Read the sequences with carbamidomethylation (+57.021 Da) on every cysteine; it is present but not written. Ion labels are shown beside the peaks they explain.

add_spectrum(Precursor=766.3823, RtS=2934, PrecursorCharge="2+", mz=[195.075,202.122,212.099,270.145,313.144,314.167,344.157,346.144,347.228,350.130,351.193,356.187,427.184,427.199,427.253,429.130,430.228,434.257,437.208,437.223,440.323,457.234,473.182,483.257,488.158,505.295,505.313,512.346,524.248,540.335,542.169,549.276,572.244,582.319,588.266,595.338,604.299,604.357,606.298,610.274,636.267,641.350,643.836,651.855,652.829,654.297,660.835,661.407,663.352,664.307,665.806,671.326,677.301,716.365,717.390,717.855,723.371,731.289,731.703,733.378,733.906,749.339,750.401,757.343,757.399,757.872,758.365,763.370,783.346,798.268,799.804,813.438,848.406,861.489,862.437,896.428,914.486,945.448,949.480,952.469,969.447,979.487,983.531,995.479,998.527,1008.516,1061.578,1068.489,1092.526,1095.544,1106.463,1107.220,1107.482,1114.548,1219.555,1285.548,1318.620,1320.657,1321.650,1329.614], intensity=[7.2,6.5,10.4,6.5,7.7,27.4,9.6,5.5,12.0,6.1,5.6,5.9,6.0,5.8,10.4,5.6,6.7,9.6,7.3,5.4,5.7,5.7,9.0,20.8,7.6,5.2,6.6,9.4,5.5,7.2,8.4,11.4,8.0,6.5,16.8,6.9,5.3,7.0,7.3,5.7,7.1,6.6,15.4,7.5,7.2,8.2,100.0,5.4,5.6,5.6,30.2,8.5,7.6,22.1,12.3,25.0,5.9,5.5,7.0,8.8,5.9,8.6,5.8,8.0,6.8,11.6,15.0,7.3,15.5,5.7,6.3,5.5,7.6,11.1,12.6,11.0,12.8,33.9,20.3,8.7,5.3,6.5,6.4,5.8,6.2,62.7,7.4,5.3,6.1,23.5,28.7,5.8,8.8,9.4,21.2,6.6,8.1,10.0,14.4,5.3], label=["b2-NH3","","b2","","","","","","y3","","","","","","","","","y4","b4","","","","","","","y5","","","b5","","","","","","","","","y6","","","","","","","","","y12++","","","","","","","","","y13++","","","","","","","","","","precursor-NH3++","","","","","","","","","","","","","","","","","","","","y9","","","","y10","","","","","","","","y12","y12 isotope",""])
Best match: PNPQSPFCVASSLK
Chance of being right: 99%
Modified residues: only the fixed ones | Calculated monoisotopic mass: 1530.7501 Da | Intensity explained: 28% | Bond coverage: 8 of 13 | From protein: Mucin-13 (MUC13, Q9H3R2) | Position in protein: 353-366 | Measured neutral mass: 1530.750 Da

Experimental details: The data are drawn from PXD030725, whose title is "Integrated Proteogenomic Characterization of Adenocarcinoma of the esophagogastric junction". Material from Homo sapiens was analysed. Conditions of this sample: material: esophagogastric junction tissue. The proteins were cleaved with trypsin. The data come from autoflex.